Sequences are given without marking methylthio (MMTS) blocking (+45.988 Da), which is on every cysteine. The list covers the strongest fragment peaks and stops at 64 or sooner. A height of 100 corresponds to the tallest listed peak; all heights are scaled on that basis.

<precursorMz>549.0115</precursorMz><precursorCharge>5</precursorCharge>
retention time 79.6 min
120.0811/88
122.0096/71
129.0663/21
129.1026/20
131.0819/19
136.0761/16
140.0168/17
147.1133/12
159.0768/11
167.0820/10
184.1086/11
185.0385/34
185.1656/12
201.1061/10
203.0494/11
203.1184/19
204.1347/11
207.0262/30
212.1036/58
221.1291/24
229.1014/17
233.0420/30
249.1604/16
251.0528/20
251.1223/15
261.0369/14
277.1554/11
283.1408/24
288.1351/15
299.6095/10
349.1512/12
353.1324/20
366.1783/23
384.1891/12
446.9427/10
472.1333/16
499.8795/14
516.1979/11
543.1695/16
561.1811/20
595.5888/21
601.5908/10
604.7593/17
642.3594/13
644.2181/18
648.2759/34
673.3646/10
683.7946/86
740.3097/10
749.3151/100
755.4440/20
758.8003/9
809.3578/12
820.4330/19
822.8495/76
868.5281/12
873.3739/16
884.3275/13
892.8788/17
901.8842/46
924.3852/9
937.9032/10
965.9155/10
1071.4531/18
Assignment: ECPNATCGAGTFMASHFDRHYCGK
Certainty: confident, 99%
Mods: only the fixed ones
Bonds covered: 16 of 23
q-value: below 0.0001
Matched peaks:
F immonium 120.08
internal GA 129.07
y1-18 129.10
internal GT-28 131.08
Y immonium 136.08
y1 147.11
internal GT 159.08
internal PN-28 184.11
y2 204.13
internal CG 207.03
internal PN 212.10
a2 251.05
b2-18 261.04
internal PNA 283.14
y3 353.13
internal PNAT 384.19
b4-18 472.13
y12^3 499.88
y4 516.20
b5-18 543.17
b5 561.18
y15^3 601.59
y9^2 604.76
b6-18 644.22
y10^2 648.28
y11^2 683.79
y12-18^2 740.31
y12^2 749.32
y6 809.36
y13^2 822.85
y14^2 873.37
y15-18^2 892.88
y15^2 901.88
y7 924.39
y17^2 965.92
y8 1071.45

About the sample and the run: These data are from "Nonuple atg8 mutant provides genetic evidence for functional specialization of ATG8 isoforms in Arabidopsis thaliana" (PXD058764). Sampled organism(s): Arabidopsis thaliana. Experimental condition: strain: Col-0; material: seedlings, 7-day-old; extract: streptavidin pull-down of biotinylated proteins, on-bead trypsin digest. The digesting enzyme was trypsin. Spectra from Orbitrap Exploris 480, fragmentation method HCD.